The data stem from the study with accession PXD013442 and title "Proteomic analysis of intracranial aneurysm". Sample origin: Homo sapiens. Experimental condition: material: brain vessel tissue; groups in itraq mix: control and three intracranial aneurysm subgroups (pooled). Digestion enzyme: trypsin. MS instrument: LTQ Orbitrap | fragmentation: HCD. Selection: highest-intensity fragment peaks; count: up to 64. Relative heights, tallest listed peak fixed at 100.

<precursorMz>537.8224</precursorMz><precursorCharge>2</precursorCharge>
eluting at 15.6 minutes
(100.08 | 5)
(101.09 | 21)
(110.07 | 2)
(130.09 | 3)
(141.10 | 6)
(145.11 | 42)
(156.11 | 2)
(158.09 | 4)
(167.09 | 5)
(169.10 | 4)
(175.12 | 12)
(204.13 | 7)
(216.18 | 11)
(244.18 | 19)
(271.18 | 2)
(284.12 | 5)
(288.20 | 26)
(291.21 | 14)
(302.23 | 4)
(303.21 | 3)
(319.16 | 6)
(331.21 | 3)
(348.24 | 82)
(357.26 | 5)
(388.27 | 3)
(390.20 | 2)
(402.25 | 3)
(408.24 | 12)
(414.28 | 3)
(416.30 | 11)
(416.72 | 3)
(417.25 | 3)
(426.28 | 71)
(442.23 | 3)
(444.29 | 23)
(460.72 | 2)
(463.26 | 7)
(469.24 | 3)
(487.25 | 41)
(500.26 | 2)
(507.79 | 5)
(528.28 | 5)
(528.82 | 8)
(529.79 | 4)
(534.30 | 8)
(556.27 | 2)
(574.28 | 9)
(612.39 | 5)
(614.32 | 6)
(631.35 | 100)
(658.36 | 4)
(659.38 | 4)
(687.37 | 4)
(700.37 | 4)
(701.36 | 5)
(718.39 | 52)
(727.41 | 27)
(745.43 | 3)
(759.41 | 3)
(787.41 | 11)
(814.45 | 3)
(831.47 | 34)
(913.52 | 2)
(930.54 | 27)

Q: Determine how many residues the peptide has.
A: 7 residues.

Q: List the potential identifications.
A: [iTRAQ4plex]-VLSPAD[Carbamidomethyl]K[iTRAQ4plex]
Match confidence: 0.90

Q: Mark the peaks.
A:
  631.35 y4
  426.28 b3-H2O
  718.39 y5
  145.11 intact tag
  831.47 y6
  444.29 b3
  244.18 b1
  291.21 y1
  216.18 a1
  416.30 a3
  534.30 y3
  528.82 parent-H2O 2+
  463.26 y2
  614.32 y4-NH3
  141.10 internal-PA-CO
  357.26 b2
  612.39 b5
  701.36 y5-NH3
  169.10 internal-PA
  700.37 y5-H2O
  814.45 y6-NH3

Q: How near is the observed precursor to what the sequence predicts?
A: The mass error is -2.0 ppm, as the calculated m/z is 537.8235.

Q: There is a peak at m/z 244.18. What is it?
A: Peak at m/z 244.18, assigned b1: the first residue (V), charge 1+.